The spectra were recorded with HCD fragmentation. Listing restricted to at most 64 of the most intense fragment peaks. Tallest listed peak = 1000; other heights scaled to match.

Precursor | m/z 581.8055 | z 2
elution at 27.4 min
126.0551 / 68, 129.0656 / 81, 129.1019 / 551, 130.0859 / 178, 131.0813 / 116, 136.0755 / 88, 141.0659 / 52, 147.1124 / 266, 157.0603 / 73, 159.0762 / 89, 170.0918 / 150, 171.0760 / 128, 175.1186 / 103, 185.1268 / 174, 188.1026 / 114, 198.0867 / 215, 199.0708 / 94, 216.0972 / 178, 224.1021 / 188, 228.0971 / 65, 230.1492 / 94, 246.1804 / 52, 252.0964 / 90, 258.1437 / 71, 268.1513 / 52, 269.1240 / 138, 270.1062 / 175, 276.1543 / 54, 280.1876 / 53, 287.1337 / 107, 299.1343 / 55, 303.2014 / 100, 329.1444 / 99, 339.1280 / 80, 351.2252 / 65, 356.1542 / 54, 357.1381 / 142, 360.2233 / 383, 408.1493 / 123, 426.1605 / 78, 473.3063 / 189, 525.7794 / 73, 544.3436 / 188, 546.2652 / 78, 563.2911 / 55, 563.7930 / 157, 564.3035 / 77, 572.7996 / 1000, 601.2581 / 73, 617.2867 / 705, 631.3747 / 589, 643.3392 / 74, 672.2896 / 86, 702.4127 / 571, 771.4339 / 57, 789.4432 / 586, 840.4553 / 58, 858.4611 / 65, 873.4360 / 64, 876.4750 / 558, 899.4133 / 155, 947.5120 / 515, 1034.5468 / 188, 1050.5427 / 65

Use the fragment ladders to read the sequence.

The precursor m/z of 581.8055 at charge 2+ translates to a neutral mass of 1161.596 Da.

y ladder as read from the C-terminus, with water plus a proton (19.018) as the base:
y1 147.1124: +128.0946 = K
y2 246.1804: +99.0680 = V
y3 303.2014: +57.0210 = G
y4 360.2233: +57.0219 = G
y5 473.3063: +113.0830 = L/I
y6 544.3436: +71.0373 = A
y7 631.3747: +87.0311 = S
y8 702.4127: +71.0380 = A
y9 789.4432: +87.0305 = S
y10 876.4750: +87.0318 = S
y11 947.5120: +71.0370 = A
y12 1034.5468: +87.0348 = S
From the last y ion up to MH+: 128.06 = Q

In the b series, reading runs from the N-terminus and begins at a proton (1.007):
b2 216.0972: +215.0899 = a gap that may be N + T, or Q + S (this step gives no order)
b3 287.1337: +71.0365 = A

QSASSASALGGVK matches; calculated mass 1161.599 Da. These steps cannot tell L from I.

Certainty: 0.99
Labelled peaks: y(1)-H2O = 129.1019, y(1)-NH3 = 130.0859, internal SA-CO = 131.0813, internal SA-H2O = 141.0659, y(1) = 147.1124, internal SA = 159.0762, internal AL = 185.1268, a(2) = 188.1026, b(2)-H2O = 198.0867, b(2)-NH3 = 199.0708, b(2) = 216.0972, y(2) = 246.1804, b(3)-H2O = 269.1240, b(3)-NH3 = 270.1062, b(3) = 287.1337, y(3) = 303.2014, b(4)-H2O = 356.1542, b(4)-NH3 = 357.1381, y(4) = 360.2233, y(5) = 473.3063, y(6) = 544.3436, prec-H2O^2+ = 572.7996, b(7)-H2O = 601.2581, y(7) = 631.3747, b(8)-H2O = 672.2896, y(8) = 702.4127, y(9)-H2O = 771.4339, y(9) = 789.4432, y(10)-H2O = 858.4611, y(10) = 876.4750, b(11)-H2O = 899.4133, y(11) = 947.5120, y(12) = 1034.5468